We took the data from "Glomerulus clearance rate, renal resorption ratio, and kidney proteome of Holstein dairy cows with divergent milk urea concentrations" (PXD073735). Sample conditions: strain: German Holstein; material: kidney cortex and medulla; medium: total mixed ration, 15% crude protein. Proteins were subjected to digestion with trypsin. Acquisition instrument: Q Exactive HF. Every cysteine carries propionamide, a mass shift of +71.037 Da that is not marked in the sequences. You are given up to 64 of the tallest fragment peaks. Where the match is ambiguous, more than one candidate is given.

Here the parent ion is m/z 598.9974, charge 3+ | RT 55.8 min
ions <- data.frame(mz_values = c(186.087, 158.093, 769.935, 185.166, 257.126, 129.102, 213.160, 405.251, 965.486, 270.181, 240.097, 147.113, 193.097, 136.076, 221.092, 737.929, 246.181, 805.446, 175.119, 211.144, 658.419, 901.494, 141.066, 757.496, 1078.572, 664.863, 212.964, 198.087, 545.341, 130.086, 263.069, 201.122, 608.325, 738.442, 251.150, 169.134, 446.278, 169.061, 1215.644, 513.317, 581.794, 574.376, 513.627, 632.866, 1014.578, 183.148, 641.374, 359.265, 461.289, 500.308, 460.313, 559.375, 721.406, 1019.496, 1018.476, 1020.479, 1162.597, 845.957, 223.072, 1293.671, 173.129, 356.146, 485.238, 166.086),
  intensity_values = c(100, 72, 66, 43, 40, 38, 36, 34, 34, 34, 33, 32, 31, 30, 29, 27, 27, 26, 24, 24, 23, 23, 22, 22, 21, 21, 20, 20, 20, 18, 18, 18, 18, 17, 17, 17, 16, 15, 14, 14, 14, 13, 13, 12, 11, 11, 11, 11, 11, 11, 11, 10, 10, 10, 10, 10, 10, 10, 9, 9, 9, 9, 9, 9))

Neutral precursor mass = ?
It comes to 1793.970 Da, via (m/z − 1.00728) × 3.

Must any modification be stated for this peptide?
Yes, list oxidation on M11.

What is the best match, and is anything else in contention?
NAAPILHLSGM[+15.9949]DVTIVK
Assignment confidence: 0.99
Next best: -

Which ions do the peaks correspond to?
186.087  b2
158.093  a2
769.935  y14++
185.166  internal-IV-CO
257.126  b3
129.102  y1-H2O
213.160  internal-IV
965.486  y9
240.097  b3-NH3
147.113  y1
246.181  y2
805.446  y15++
211.144  internal-PI
901.494  y9-CH4SO
1078.572  y10
664.863  y12++
130.086  y1-NH3
263.069  internal-M[+15.9949]D
201.122  internal-LS
608.325  y11++
251.150  internal-LH
169.061  b2-NH3
1215.644  y11
513.627  y14+++
632.866  y12-CH4SO++
1014.578  y10-CH4SO
183.148  internal-PI-CO
359.265  y3
461.289  internal-PILH
460.313  y4
559.375  y5
721.406  y13++
173.129  internal-LS-CO